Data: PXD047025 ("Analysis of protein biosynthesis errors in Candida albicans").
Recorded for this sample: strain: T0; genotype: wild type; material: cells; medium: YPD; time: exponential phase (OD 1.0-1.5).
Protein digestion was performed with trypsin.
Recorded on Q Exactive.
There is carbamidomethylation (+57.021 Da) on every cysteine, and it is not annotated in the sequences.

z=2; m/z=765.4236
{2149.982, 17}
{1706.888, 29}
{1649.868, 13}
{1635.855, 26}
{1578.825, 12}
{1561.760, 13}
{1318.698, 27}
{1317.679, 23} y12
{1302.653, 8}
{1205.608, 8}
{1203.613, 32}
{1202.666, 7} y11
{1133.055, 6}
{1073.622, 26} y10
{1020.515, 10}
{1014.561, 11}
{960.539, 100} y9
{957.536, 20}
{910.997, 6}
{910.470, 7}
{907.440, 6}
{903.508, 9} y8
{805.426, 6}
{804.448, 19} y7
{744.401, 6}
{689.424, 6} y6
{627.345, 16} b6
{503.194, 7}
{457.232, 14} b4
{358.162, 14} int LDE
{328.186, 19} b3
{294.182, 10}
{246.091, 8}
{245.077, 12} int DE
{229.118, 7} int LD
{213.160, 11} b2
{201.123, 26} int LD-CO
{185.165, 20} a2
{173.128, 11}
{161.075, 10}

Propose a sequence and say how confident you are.
* VLDEIGVDLNTTLK - very strong, 99%

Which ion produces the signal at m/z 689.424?
The peak at m/z 689.424 belongs to y6, i.e. the last 6 residues (LNTTLK), charge 1+.

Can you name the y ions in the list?
y6, y7, y8, y9, y10, y11 and y12.

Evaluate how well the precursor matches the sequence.
With a calculated m/z of 765.4247, the error comes to -1.4 ppm.